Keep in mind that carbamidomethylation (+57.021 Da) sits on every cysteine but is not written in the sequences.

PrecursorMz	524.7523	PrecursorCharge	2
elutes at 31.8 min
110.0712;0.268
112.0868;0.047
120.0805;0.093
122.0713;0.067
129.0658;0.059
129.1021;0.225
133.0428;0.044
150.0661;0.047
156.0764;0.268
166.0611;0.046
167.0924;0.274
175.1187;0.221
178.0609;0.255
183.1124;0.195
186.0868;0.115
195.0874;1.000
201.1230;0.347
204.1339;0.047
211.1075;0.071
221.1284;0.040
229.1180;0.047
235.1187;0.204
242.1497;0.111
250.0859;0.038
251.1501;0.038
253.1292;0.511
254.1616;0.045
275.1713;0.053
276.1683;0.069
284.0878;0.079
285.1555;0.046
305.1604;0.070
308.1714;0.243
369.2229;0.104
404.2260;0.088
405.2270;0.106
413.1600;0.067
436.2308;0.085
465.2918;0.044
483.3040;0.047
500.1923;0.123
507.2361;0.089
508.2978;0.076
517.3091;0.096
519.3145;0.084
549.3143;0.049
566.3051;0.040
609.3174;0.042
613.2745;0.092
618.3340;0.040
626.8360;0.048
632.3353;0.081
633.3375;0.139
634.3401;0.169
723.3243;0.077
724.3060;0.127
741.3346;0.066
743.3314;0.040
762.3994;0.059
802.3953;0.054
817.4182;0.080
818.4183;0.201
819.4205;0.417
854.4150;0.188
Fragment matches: H immonium = 110.0712, C(cam) immonium = 133.0428, y1 = 156.0764, a2 = 167.0924, internal-IS-H2O = 183.1124, b2 = 195.0874, internal-IS = 201.1230, y2-H2O = 235.1187, internal-LQ = 242.1497, internal-HL = 251.1501, y2 = 253.1292, b3 = 308.1714, y3 = 413.1600, b4 = 436.2308, y4 = 500.1923, b5 = 549.3143, y5 = 613.2745, b6-H2O = 618.3340, y6-H2O = 723.3243, y6-NH3 = 724.3060, y6 = 741.3346, y7 = 854.4150
Match: GHLQISCPH - 99%
PTMs: only the fixed ones
Chemical formula: C44H69N15O13S
Neutral mass: 1047.490 Da
Order not shown by the fragments: G1-H2

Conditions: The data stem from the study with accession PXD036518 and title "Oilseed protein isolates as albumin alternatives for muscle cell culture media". The protein sample was treated with trypsin for digestion. The instrument in this experiment was Orbitrap Exploris 480; ions were fragmented by HCD.